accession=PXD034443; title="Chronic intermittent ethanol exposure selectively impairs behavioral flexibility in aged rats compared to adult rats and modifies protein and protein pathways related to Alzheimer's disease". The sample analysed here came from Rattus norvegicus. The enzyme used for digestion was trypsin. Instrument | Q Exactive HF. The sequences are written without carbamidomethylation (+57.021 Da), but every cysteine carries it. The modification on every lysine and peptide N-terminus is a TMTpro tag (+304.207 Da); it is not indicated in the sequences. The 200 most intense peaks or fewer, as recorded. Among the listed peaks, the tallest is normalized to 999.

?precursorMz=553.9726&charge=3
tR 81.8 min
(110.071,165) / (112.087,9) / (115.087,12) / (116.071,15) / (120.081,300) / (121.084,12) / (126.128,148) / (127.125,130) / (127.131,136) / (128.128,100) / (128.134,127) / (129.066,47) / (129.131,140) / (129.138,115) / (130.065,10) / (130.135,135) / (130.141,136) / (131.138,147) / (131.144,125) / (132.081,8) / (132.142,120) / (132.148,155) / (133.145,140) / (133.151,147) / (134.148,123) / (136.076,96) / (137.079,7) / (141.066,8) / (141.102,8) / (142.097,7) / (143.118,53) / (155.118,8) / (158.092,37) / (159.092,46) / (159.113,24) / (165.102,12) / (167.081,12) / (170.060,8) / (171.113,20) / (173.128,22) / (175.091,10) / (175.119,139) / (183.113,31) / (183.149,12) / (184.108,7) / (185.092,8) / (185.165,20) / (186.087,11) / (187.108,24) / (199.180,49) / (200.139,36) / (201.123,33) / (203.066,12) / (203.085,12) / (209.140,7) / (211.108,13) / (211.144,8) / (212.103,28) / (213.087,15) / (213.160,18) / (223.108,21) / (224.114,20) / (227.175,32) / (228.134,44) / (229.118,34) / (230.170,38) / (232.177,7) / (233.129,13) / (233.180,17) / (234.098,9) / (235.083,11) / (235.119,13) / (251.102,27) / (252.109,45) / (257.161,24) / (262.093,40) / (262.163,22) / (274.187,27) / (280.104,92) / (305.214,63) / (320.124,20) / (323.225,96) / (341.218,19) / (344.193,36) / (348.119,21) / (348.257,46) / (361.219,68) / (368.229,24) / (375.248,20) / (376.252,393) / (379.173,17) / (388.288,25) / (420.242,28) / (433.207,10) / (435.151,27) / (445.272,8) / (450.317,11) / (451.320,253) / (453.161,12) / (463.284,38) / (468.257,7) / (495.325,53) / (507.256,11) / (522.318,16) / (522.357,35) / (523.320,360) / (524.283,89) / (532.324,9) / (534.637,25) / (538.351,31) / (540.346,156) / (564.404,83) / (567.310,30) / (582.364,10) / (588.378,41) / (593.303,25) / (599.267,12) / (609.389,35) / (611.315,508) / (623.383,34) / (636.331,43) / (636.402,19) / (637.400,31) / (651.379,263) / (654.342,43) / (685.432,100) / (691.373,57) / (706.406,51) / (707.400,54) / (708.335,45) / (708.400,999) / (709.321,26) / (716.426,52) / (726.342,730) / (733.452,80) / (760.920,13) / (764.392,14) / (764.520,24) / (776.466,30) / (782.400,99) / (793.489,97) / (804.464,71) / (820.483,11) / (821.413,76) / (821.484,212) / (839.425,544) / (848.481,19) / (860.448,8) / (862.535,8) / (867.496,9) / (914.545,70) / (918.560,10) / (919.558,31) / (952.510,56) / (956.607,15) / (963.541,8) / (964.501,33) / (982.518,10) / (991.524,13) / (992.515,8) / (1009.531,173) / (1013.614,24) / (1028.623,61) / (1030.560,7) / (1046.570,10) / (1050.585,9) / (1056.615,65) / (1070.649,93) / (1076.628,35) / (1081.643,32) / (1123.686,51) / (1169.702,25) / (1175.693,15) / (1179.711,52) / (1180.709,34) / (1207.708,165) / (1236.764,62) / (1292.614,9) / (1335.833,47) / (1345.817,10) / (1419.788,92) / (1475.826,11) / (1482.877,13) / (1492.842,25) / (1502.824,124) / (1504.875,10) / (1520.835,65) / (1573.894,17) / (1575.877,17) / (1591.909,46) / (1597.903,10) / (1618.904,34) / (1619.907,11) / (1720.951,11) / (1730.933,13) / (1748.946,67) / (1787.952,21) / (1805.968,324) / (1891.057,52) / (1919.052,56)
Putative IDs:
* AFQGLLDSYSVR, 99%
PTMs: only the fixed ones
Chemical formula: C69[13C]7H119N17[15N]2O22
Monoisotopic mass: 1658.8953 Da
Error: +0.4 ppm
Backbone bonds with an ion: 11 of 11
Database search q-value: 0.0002
Neutral mass: 1658.896 Da
Order not fixed by the main ion series: none
Explained peaks: 112.087 -> imm(R-NH3); 120.081 -> imm(F); 121.084 -> imm(F) isotope; 126.128 -> reporter ion; 127.125 -> reporter ion; 127.131 -> reporter ion; 128.128 -> reporter ion; 128.134 -> reporter ion; 129.131 -> reporter ion; 129.138 -> reporter ion; 130.135 -> reporter ion; 130.141 -> reporter ion; 131.138 -> reporter ion; 131.144 -> reporter ion; 132.142 -> reporter ion; 132.148 -> reporter ion; 133.145 -> reporter ion; 133.151 -> reporter ion; 134.148 -> reporter ion; 136.076 -> imm(Y); 137.079 -> imm(Y) isotope; 143.118 -> int. GL-CO; 158.092 -> y1-NH3; 159.113 -> int. SV-CO; 171.113 -> int. GL; 175.119 -> y1; 186.087 -> int. QG; 187.108 -> int. SV; 199.180 -> int. LL-CO; 201.123 -> int. LD-CO; 203.066 -> int. DS; 223.108 -> int. SY-CO; 227.175 -> int. LL; 229.118 -> int. LD; 251.102 -> int. SY; 257.161 -> y2-NH3; 274.187 -> y2; 305.214 -> cleaved tag; 344.193 -> y3-NH3; 348.257 -> a1; 361.219 -> y3; 376.252 -> b1; 453.161 -> int. DSYS; 495.325 -> a2; 507.256 -> y4-NH3; 523.320 -> b2; 524.283 -> y4; 593.303 -> y5-H2O; 611.315 -> y5; 623.383 -> a3; 651.379 -> b3; 691.373 -> b4-NH3; 708.335 -> y6-H2O; 708.400 -> b4; 709.321 -> y6-NH3; 726.342 -> y6; 793.489 -> a5; 804.464 -> b5-NH3; 821.413 -> y7-H2O; 821.484 -> b5; 839.425 -> y7; 952.510 -> y8; 991.524 -> y9-H2O; 1009.531 -> y9